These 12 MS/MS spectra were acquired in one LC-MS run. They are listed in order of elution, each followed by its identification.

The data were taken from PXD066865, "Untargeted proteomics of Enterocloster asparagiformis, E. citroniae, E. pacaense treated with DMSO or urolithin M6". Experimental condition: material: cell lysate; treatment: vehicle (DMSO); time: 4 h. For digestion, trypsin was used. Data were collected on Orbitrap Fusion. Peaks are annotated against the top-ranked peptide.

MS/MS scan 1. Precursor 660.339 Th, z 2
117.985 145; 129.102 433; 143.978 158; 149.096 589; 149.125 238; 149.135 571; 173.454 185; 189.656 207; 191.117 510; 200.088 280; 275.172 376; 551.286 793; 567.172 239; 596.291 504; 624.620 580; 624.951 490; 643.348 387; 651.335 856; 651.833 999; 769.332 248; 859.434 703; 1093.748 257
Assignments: 275.172 (y3) | 643.348 (y6) | 859.434 (y8) | 551.286 (y10(2+)) | 129.102 (y1-H2O) | 191.117 (a2) | 651.335 (precursor-H2O(2+)) | 651.833 (precursor-NH3(2+))
Match: AFNKTDRPDGAK, high, 90%
Elemental formula: C56H90N18O19
Calculated mass: 1318.6630 Da
Explained intensity: 52%
Species: Enterocloster citroniae

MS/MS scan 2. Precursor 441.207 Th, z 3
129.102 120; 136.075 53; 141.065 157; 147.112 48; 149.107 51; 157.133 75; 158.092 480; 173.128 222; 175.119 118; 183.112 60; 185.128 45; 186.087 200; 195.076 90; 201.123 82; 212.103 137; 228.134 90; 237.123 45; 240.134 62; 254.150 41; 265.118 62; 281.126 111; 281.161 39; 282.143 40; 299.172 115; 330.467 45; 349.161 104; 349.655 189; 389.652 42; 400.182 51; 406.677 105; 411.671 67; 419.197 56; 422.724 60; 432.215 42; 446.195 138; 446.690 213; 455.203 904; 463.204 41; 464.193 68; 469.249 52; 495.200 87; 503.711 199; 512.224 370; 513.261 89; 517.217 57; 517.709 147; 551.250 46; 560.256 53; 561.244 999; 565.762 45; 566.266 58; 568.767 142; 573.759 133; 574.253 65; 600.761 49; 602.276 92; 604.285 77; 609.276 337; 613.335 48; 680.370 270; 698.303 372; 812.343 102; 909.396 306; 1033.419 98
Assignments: 175.119 (y1) | 464.193 (y3) | 561.244 (y4) | 281.126 (y4(2+)) | 698.303 (y5) | 349.655 (y5(2+)) | 812.343 (y6) | 406.677 (y6(2+)) | 909.396 (y7) | 455.203 (y7(2+)) | 512.224 (y8(2+)) | 568.767 (y9(2+)) | 604.285 (y10(2+)) | 186.087 (b2) | 299.172 (b3) | 574.253 (b10(2+)) | 446.690 (y7-NH3(2+)) | 503.711 (y8-NH3(2+)) | 560.256 (y9-NH3(2+)) | 281.161 (b3-H2O) | 282.143 (b3-NH3) | 158.092 (a2) | 157.133 (internal AL-CO) | 185.128 (internal AL) | 212.103 (internal NP) | 228.134 (internal LN) | 349.161 (internal PNH) | 463.204 (internal NPNH)
Match: NALNPNHPC[+58.0055]QR, high, 90%
Species: Enterocloster citroniae

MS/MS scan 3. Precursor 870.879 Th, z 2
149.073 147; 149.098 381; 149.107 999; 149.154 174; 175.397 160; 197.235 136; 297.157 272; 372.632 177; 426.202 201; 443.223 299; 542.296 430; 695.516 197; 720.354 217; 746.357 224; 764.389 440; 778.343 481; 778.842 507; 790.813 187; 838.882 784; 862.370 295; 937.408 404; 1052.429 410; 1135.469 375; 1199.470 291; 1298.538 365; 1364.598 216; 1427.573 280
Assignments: 937.408 (y8) | 1052.429 (y9) | 1199.470 (y10) | 1298.538 (y11) | 1427.573 (y12) | 778.343 (y13(2+)) | 443.223 (b4) | 542.296 (b5) | 1135.469 (y10-CH4SO) | 297.157 (b3-NH3) | 426.202 (b4-NH3) | 838.882 (precursor-CH4SO(2+)) | 862.370 (precursor-NH3(2+)) | 778.842 (y13(2+) iso1)
Match: ANKEVM[+15.9949]DSC[+58.0055]NESALR, high, 90%
Species: Enterocloster citroniae

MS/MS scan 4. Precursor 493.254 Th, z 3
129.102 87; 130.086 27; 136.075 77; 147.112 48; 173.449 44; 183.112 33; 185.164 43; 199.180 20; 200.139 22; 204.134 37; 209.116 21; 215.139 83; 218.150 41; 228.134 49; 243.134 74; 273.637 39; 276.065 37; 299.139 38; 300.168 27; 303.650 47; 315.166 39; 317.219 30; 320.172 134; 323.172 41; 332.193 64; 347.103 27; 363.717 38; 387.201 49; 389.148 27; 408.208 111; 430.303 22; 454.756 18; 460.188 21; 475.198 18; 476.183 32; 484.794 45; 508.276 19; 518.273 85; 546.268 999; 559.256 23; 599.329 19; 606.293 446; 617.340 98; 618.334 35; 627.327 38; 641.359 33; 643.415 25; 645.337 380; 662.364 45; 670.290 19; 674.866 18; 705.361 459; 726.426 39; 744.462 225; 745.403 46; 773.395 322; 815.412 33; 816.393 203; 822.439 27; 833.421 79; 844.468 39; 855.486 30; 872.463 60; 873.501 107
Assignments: 147.112 (y1) | 218.150 (y2) | 332.193 (y3) | 606.293 (y5) | 303.650 (y5(2+)) | 705.361 (y6) | 833.421 (y7) | 320.172 (b2) | 209.116 (b3(2+)) | 546.268 (b4) | 273.637 (b4(2+)) | 645.337 (b5) | 323.172 (b5(2+)) | 773.395 (b6) | 387.201 (b6(2+)) | 872.463 (b7) | 129.102 (y1-H2O) | 130.086 (y1-NH3) | 200.139 (y2-H2O) | 315.166 (y3-NH3) | 475.198 (y4-H2O) | 476.183 (y4-NH3) | 816.393 (y7-NH3) | 627.327 (b5-H2O) | 518.273 (a4) | 617.340 (a5) | 745.403 (a6) | 844.468 (a7) | 228.134 (internal VQ) | 276.065 (internal C[+58.0055]N) | 347.103 (internal C[+58.0055]NA) | 389.148 (internal IC[+58.0055]N) | 460.188 (internal IC[+58.0055]NA) | 136.075 (Imm-Y)
Match: RYPEVQVIC[+58.0055]NAK, high, 90%
Species: Enterocloster citroniae
Another precursor seems to contribute: IETNVIIGK [z=2] - 204.134 (y2) | 243.134 (b2) | 317.219 (y3) | 430.303 (y4) | 643.415 (y6) | 744.462 (y7) | 873.501 (y8)

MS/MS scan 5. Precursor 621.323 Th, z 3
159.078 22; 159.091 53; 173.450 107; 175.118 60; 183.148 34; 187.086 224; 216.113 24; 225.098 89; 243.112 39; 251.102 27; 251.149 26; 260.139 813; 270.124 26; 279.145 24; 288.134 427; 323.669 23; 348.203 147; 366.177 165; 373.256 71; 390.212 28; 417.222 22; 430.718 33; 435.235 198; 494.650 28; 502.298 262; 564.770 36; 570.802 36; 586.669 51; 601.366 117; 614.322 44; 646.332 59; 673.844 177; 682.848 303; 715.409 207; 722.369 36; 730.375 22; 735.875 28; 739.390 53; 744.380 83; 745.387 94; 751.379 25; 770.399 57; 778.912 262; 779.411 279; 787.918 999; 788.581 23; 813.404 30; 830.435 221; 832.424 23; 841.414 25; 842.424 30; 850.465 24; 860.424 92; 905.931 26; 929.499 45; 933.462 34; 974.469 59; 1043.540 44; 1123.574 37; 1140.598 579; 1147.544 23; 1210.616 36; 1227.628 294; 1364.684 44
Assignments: 175.118 (y1) | 373.256 (y3) | 502.298 (y4) | 601.366 (y5) | 715.409 (y6) | 830.435 (y7) | 929.499 (y8) | 1043.540 (y9) | 1140.598 (y10) | 570.802 (y10(2+)) | 1227.628 (y11) | 614.322 (y11(2+)) | 1364.684 (y12) | 682.848 (y12(2+)) | 739.390 (y13(2+)) | 787.918 (y14(2+)) | 288.134 (b2) | 722.369 (b6) | 933.462 (b8) | 1147.544 (b10) | 813.404 (y7-NH3) | 1123.574 (y10-NH3) | 1210.616 (y11-NH3) | 673.844 (y12-H2O(2+)) | 730.375 (y13-H2O(2+)) | 778.912 (y14-H2O(2+)) | 779.411 (y14-NH3(2+)) | 270.124 (b2-H2O) | 260.139 (a2) | 225.098 (internal HS) | 251.149 (internal LH) | 348.203 (internal PLH) | 435.235 (internal PLHS) | 646.332 (internal PLHSPN) | 159.091 (Imm-W)
Match: TWPLHSPNVDNVEVVR, very high, 99%
Elemental formula: C83H128N24O25
Calculated mass: 1860.9482 Da
Explained intensity: 81%
Species: [Clostridium] asparagiforme

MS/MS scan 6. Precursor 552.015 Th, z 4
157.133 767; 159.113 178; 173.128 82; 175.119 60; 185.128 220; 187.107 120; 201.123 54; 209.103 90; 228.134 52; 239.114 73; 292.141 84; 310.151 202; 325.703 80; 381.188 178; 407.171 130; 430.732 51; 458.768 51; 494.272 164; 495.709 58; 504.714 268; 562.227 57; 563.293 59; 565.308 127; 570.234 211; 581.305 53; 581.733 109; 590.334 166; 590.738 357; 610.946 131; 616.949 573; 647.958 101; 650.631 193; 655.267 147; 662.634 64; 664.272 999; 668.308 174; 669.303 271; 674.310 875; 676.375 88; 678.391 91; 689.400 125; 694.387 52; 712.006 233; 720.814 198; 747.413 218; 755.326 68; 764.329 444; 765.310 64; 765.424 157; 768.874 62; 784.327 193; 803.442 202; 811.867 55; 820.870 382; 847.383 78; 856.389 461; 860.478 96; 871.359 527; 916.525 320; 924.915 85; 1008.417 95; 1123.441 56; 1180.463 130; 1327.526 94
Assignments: 175.119 (y1) | 407.171 (y3) | 570.234 (y4) | 669.303 (y5) | 784.327 (y6) | 871.359 (y7) | 1008.417 (y8) | 504.714 (y8(2+)) | 1123.441 (y9) | 562.227 (y9(2+)) | 1180.463 (y10) | 590.738 (y10(2+)) | 1327.526 (y11) | 664.272 (y11(2+)) | 720.814 (y12(2+)) | 764.329 (y13(2+)) | 820.870 (y14(2+)) | 856.389 (y15(2+)) | 924.915 (y16(2+)) | 616.949 (y16(3+)) | 650.631 (y17(3+)) | 674.310 (y18(3+)) | 712.006 (y19(3+)) | 185.128 (b2) | 494.272 (b5) | 565.308 (b6) | 678.391 (b7) | 765.424 (b8) | 768.874 (b15(2+)) | 495.709 (y8-H2O(2+)) | 581.733 (y10-H2O(2+)) | 655.267 (y11-H2O(2+)) | 755.326 (y13-H2O(2+)) | 811.867 (y14-H2O(2+)) | 847.383 (y15-H2O(2+)) | 747.413 (b8-H2O) | 157.133 (a2) | 173.128 (internal LS-CO) | 201.123 (internal LS) | 209.103 (internal HA) | 239.114 (internal TH) | 292.141 (internal ATH-H2O) | 310.151 (internal ATH) | 381.188 (internal ATHA)
Match: ALATHALSIFGDHSDVYAC[+58.0055]R, high, 90%
Species: Enterocloster citroniae
Another precursor seems to contribute: SVLNVMAAGIK [z=2] - 187.107 (b2) | 590.334 (y6) | 689.400 (y7) | 803.442 (y8) | 916.525 (y9)

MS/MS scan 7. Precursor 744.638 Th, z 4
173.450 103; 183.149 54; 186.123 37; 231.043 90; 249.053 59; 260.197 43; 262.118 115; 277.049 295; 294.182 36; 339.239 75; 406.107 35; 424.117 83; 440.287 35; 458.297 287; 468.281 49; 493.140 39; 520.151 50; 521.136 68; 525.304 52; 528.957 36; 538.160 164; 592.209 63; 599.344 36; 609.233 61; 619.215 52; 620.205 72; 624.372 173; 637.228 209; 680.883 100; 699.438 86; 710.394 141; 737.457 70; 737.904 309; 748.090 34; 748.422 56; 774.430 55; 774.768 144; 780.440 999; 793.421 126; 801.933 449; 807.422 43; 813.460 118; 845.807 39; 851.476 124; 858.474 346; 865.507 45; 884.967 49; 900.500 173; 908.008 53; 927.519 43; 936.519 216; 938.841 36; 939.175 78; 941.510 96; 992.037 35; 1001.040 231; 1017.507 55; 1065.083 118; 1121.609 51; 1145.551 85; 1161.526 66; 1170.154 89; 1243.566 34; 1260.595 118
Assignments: 260.197 (y2) | 458.297 (y4) | 699.438 (y7) | 599.344 (y11(2+)) | 680.883 (y12(2+)) | 737.904 (y13(2+)) | 801.933 (y14(2+)) | 858.474 (y15(2+)) | 908.008 (y16(2+)) | 936.519 (y17(2+)) | 1001.040 (y18(2+)) | 1065.083 (y19(2+)) | 710.394 (y19(3+)) | 748.090 (y20(3+)) | 1170.154 (y21(2+)) | 780.440 (y21(3+)) | 813.460 (y22(3+)) | 851.476 (y23(3+)) | 900.500 (y24(3+)) | 938.841 (y25(3+)) | 277.049 (b2) | 424.117 (b3) | 538.160 (b4) | 637.228 (b5) | 1161.526 (b10) | 1260.595 (b11) | 440.287 (y4-H2O) | 793.421 (y14-NH3(2+)) | 927.519 (y17-H2O(2+)) | 992.037 (y18-H2O(2+)) | 406.107 (b3-H2O) | 520.151 (b4-H2O) | 521.136 (b4-NH3) | 619.215 (b5-H2O) | 620.205 (b5-NH3) | 1243.566 (b11-NH3) | 249.053 (a2) | 609.233 (a5) | 262.118 (internal FN) | 339.239 (internal PLK) | 468.281 (internal PLKE) | 525.304 (internal PLKEG) | 624.372 (internal PLKEGV) | 748.422 (y20(3+) iso1) | 939.175 (y25(3+) iso1)
Match: C[+58.0055]DFNVPLKEGVIQNYNRIDGAIPTIK, high, 90%

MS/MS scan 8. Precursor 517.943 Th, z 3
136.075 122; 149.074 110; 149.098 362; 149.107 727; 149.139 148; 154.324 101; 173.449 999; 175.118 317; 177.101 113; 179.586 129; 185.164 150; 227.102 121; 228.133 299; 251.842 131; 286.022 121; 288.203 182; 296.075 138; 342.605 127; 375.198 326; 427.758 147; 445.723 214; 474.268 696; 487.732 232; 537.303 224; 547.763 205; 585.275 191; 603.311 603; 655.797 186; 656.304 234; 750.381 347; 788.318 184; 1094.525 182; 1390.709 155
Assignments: 175.118 (y1) | 375.198 (y3) | 474.268 (y4) | 603.311 (y5) | 750.381 (y6) | 228.133 (b2) | 445.723 (y8-H2O(2+)) | 1094.525 (y10-H2O) | 547.763 (y10-H2O(2+))
Match: VQLVGFGTFEVAER, high, 90%
Elemental formula: C71H110N18O21
Calculated mass: 1550.8093 Da
Explained intensity: 37%

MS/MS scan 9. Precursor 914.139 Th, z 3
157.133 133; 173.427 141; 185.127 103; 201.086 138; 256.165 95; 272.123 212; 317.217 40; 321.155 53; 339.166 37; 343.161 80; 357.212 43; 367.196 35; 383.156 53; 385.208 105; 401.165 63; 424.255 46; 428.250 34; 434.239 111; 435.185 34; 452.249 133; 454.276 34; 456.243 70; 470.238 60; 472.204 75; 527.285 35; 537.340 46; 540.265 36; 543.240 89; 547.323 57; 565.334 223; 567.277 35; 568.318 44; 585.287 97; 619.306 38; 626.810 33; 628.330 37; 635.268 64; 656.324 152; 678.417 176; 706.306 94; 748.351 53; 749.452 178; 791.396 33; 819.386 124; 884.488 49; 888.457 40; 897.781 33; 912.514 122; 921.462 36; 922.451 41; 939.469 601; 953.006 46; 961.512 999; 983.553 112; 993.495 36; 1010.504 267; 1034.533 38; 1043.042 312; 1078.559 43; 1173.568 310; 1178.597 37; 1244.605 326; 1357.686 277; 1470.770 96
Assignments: 317.217 (y3) | 454.276 (y4) | 568.318 (y5) | 939.469 (y8) | 470.238 (y8(2+)) | 1010.504 (y9) | 1173.568 (y10) | 1244.605 (y11) | 1357.686 (y12) | 1470.770 (y13) | 961.512 (y18(2+)) | 1043.042 (y19(2+)) | 1078.559 (y20(2+)) | 1178.597 (y22(2+)) | 185.127 (b2) | 256.165 (b3) | 385.208 (b4) | 456.243 (b5) | 585.287 (b6) | 656.324 (b7) | 819.386 (b8) | 953.006 (y18-NH3(2+)) | 1034.533 (y19-NH3(2+)) | 367.196 (b4-H2O) | 567.277 (b6-H2O) | 157.133 (a2) | 357.212 (a4) | 428.250 (a5) | 628.330 (a7) | 791.396 (a8) | 201.086 (internal AE) | 272.123 (internal AEA) | 339.166 (internal PGPS) | 401.165 (internal AEAE) | 435.185 (internal AEAY) | 452.249 (internal PGPSL) | 565.334 (internal PGPSLI)
Match: AIAEAEAYPGPSLIIAYAPC[+58.0055]INHGIK, high, 90%

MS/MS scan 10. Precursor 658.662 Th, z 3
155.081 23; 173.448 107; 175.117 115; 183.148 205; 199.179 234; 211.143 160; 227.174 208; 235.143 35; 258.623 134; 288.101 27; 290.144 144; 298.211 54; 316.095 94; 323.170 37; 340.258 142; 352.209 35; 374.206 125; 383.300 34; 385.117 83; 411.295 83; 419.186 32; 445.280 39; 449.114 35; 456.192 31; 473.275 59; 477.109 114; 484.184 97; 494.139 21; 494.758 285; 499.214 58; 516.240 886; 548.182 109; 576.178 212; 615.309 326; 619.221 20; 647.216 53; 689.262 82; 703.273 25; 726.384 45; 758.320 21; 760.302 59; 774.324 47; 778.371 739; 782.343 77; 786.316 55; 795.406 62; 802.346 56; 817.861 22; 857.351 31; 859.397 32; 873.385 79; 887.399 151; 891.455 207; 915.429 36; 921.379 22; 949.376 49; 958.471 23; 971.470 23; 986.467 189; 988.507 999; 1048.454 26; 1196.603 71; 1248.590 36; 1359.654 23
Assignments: 175.117 (y1) | 290.144 (y2) | 419.186 (y3) | 516.240 (y4) | 258.623 (y4(2+)) | 615.309 (y5) | 778.371 (y6) | 891.455 (y7) | 988.507 (y8) | 494.758 (y8(2+)) | 1248.590 (y10) | 782.343 (y13(2+)) | 817.861 (y14(2+)) | 227.174 (b2) | 340.258 (b3) | 411.295 (b4) | 726.384 (b7) | 887.399 (b8) | 986.467 (b9) | 1196.603 (b11) | 1359.654 (b12) | 499.214 (y4-NH3) | 199.179 (a2) | 383.300 (a4) | 859.397 (a8) | 958.471 (a9) | 155.081 (internal PG) | 183.148 (internal PL-CO) | 211.143 (internal PL) | 298.211 (internal ILA) | 316.095 (internal PGC[+58.0055]) | 374.206 (internal PLY) | 473.275 (internal VPLY) | 477.109 (internal PGC[+58.0055]C[+58.0055]) | 576.178 (internal PGC[+58.0055]C[+58.0055]V)
Match: LILAPGC[+58.0055]C[+58.0055]VPLYVPEDR, high, 90%

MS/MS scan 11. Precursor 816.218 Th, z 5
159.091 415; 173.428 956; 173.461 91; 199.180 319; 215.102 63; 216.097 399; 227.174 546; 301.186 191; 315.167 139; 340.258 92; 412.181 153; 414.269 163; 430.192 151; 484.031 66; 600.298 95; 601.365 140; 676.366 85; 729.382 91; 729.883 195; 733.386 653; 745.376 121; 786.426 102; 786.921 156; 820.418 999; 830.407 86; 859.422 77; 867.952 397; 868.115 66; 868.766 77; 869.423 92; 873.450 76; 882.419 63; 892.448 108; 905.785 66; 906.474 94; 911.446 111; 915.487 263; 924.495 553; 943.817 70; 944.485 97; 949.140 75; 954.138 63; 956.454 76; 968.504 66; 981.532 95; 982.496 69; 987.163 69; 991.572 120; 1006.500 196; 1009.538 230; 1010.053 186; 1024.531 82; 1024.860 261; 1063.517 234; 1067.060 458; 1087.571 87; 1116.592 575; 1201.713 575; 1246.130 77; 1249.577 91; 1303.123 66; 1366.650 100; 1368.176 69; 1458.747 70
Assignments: 301.186 (y3) | 414.269 (y4) | 676.366 (y6) | 733.386 (y7) | 820.418 (y8) | 1006.500 (y9) | 1063.517 (y10) | 1249.577 (y12) | 227.174 (b2) | 340.258 (b3) | 1024.531 (b28(3+)) | 199.180 (a2) | 315.167 (internal EGK) | 159.091 (Imm-W) | 1024.860 (b28(3+) iso1)
Match: LLLPVDHVEGKEFSNETEHKVVDVIDAGWSGFDIGPK, high, 90%
Elemental formula: C185H282N46O58
Calculated mass: 4076.0531 Da
Explained intensity: 35%
Species: Enterocloster citroniae

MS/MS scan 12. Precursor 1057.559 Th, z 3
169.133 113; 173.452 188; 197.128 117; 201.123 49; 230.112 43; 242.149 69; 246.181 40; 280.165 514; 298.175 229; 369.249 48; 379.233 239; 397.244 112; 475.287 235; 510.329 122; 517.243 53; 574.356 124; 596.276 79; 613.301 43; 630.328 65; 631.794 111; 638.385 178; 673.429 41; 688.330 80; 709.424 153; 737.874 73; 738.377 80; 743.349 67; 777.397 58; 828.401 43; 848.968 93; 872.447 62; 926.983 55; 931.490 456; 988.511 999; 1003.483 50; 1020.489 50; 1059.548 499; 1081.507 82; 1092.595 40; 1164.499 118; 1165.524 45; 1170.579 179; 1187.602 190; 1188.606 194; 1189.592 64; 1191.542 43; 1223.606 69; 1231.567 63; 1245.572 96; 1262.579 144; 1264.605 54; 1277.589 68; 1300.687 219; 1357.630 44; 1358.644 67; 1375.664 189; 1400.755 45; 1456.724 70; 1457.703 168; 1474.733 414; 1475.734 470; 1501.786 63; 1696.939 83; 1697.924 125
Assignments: 246.181 (y2) | 475.287 (y4) | 574.356 (y5) | 673.429 (y6) | 931.490 (y8) | 988.511 (y9) | 1059.548 (y10) | 1187.602 (y11) | 1300.687 (y12) | 1696.939 (y16) | 848.968 (y16(2+)) | 517.243 (b5) | 630.328 (b6) | 777.397 (b7) | 1020.489 (b9) | 1191.542 (b11) | 1262.579 (b12) | 1375.664 (b13) | 1474.733 (b14) | 1170.579 (y11-NH3) | 613.301 (b6-NH3) | 1358.644 (b13-NH3) | 1456.724 (b14-H2O) | 1457.703 (b14-NH3) | 169.133 (internal VP-CO) | 197.128 (internal VP) | 201.123 (internal VT) | 230.112 (internal TQ) | 242.149 (internal QI) | 280.165 (internal PVT-H2O) | 298.175 (internal PVT) | 397.244 (internal VPVT) | 510.329 (internal PVTVL) | 638.385 (internal PVTVLQ) | 1188.606 (y11 iso1) | 1475.734 (b14 iso1)
Match: VGMTQIFNENGALVPVTVLQAGPC[+58.0055]VVTQVK, high, 90%